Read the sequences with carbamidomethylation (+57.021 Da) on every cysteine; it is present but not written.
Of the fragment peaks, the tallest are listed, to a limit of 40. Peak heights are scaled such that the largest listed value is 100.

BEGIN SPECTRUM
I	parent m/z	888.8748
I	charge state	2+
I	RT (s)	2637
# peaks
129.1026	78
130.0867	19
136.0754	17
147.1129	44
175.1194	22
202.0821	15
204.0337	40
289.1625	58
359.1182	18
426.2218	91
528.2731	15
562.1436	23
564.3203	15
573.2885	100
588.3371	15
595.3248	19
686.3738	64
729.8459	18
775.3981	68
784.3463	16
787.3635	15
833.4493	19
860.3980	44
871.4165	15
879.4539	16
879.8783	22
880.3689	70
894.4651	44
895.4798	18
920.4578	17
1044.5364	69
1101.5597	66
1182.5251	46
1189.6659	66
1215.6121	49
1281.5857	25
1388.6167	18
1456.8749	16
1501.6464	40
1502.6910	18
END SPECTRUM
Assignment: [+43.0058]-CDNENGPNFLFHNR
Conf.: 90%
Also possible: none close
Precursor error: -4.7 ppm | Share of listed intensity explained: 47% | Cleavages seen: 11 of 13 | Source protein: Cartilage acidic protein 1 (CRTAC1, Q9NQ79) | Taxon: Homo sapiens | Measured neutral mass: 1775.735 Da | Residues whose order the peaks leave open: N3-E4, P7-N8
Annotation: y1+ 175.1194; y2+ 289.1625; DNE internal 359.1182; y3+ 426.2218; y4+ 573.2885; y5+ 686.3738; y12++ 729.8459; y13++ 787.3635; y6+ 833.4493; parent-H2O++ 879.8783; parent-NH3++ 880.3689; y8+ 1044.5364; y9+ 1101.5597; y10+ 1215.6121

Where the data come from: Organism: Homo sapiens. Fragmentation was done with HCD.